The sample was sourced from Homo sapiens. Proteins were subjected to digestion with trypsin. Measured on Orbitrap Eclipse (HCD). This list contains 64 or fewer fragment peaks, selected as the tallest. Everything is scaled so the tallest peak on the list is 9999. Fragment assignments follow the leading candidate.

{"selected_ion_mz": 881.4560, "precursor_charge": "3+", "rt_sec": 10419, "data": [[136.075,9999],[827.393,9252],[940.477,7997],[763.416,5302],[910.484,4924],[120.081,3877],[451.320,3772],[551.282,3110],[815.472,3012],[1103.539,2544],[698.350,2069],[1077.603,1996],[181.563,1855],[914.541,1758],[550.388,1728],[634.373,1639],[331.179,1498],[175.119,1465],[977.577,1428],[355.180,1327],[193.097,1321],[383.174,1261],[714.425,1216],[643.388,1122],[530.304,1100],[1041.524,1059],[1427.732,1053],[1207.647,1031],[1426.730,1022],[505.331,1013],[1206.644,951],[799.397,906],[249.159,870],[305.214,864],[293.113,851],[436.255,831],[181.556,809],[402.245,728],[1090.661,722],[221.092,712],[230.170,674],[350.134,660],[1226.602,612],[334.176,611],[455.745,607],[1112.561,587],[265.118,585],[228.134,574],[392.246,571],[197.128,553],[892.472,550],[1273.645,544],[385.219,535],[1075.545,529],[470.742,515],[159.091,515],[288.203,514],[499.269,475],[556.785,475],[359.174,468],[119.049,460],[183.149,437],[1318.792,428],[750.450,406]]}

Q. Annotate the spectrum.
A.
- 175.119: y1 +R
- 288.203: y2 +L
- 402.245: y3 +N
- 530.304: y4 +Q
- 643.388: y5 +L
- 714.425: y6 +A
- 815.472: y7 +T
- 914.541: y8 +V
- 1077.603: y9 +Y
- 1206.644: y10 +E
- 1426.730: y12 +GY
- 436.255: b1 +(tmtpro)-M
- 551.282: b2 +D
- 698.350: b3 +F
- 827.393: b4 +E
- 940.477: b5 +L
- 1103.539: b6 +Y
- 1273.645: b8 +LG
- 385.219: y3-NH3
- 799.397: a4
- 1075.545: a6
- 193.097: internal GY-CO
- 221.092: internal GY
- 228.134: internal NL
- 265.118: internal YE-CO
- 293.113: internal YE
- 334.176: internal YLG
- 350.134: internal GYE
- 120.081: imm(F)
- 136.075: imm(Y)
- 305.214: whole tag
- 1207.647: y10 13C
- 1427.732: y12 13C

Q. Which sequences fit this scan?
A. (tmtpro)-MDFELYLGYEYVTALQNLR
Confidence: 99%

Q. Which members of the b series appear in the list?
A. b1, b2, b3, b4, b5, b6 and b8.

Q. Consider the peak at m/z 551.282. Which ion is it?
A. m/z 551.282 = b2; the first 2 residues (MD), charge 1+.

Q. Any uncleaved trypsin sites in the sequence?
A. None present.

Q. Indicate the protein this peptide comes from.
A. Serotransferrin (TF, Q29443, Bos taurus), residues 332 to 350.